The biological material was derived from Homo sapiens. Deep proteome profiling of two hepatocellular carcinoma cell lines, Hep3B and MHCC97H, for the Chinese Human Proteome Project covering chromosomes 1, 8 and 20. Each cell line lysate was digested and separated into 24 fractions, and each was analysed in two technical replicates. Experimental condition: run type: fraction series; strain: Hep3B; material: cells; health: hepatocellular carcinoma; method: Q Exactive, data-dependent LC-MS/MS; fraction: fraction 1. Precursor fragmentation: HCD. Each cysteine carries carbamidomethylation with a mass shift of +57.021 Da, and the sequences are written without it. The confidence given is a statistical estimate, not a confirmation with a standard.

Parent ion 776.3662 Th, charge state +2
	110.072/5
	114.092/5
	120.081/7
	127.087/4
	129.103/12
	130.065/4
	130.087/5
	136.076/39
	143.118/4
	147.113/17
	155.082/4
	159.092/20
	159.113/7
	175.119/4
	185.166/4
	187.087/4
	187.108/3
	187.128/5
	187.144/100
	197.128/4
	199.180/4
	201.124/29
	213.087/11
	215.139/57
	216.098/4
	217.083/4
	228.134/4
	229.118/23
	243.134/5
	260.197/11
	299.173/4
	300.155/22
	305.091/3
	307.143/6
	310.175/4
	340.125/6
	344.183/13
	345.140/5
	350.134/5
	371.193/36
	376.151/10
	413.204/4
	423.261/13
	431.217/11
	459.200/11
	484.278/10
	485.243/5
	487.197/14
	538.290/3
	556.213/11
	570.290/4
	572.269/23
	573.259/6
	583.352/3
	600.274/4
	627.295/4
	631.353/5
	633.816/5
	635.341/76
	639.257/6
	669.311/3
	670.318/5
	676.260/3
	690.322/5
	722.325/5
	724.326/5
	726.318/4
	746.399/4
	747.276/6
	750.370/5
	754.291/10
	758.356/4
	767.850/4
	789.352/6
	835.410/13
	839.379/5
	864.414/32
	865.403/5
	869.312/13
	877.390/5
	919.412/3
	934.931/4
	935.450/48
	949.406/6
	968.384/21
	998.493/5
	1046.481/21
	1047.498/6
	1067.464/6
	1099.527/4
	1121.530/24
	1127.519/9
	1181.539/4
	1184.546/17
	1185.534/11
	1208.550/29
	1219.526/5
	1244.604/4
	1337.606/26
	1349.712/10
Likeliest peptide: TLESWANDPDYLK (confidence 99%)
PTMs: none
Elemental formula: C70H102N16O24
Matched intensity: 54%
Protein match: RING finger and SPRY domain-containing protein 1 (RSPRY1, Q96DX4)
Location: 274-286
Measured neutral mass: 1550.718 Da
Peaks accounted for: 129.103 y1-H2O; 130.087 y1-NH3; 136.076 Y immonium; 147.113 y1; 159.092 W immonium; 187.144 a2; 197.128 b2-H2O; 213.087 int DP; 215.139 b2; 217.083 int ES; 243.134 int LE; 260.197 y2; 344.183 b3; 376.151 int PDY; 413.204 b4-H2O; 423.261 y3; 431.217 b4; 459.200 int SWAN; 487.197 int WAND; 538.290 y4; 635.341 y5; 669.311 y11(2+); 670.318 b6-H2O; 750.370 y6; 767.850 prec-NH3(2+); 864.414 y7; 935.450 y8; 1121.530 y9; 1208.550 y10; 1337.606 y11